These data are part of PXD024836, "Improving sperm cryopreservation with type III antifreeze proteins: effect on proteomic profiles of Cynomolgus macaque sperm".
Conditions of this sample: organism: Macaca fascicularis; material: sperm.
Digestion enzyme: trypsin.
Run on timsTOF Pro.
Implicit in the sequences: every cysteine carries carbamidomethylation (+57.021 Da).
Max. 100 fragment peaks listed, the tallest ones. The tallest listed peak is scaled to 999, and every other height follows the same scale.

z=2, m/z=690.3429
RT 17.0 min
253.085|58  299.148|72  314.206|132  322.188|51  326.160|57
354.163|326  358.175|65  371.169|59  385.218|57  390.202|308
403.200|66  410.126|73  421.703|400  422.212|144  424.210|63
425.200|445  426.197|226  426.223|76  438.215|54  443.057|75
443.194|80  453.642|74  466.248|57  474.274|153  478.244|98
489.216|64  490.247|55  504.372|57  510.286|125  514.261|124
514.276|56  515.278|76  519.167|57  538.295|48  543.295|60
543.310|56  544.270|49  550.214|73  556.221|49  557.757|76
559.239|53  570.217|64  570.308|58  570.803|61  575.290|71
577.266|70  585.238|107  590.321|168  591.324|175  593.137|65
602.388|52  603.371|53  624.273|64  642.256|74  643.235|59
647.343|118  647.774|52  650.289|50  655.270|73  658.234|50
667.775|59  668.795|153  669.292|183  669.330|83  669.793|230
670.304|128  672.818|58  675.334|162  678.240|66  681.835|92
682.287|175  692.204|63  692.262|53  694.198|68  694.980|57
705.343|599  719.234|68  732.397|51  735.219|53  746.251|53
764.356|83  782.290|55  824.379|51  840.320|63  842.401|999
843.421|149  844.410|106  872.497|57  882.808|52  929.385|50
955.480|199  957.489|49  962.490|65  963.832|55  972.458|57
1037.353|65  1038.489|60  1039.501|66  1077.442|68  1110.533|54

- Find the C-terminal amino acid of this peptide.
  R, that is, arginine.

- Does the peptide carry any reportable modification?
  Yes. Modification list: cyclisation to pyroglutamate on the N-terminus.

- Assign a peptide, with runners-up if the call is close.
  (-17.03)-QELAIHDSLTNR
Estimated confidence: 0.99
Other candidates: n/a

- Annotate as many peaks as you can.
  390.20 y3, 590.32 y5, 705.34 y6, 842.40 y7, 421.70 y7++, 955.48 y8, 478.24 y8++, 570.31 y10++, 354.16 b3, 425.20 b4, 675.33 b6, 824.38 y7-H2O, 972.46 b9-H2O, 647.34 a6, 681.84 precursor-NH3++

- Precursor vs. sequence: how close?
  Referenced to the computed m/z of 690.3493, the error is -9.3 ppm.

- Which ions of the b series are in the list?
  b3, b4 and b6.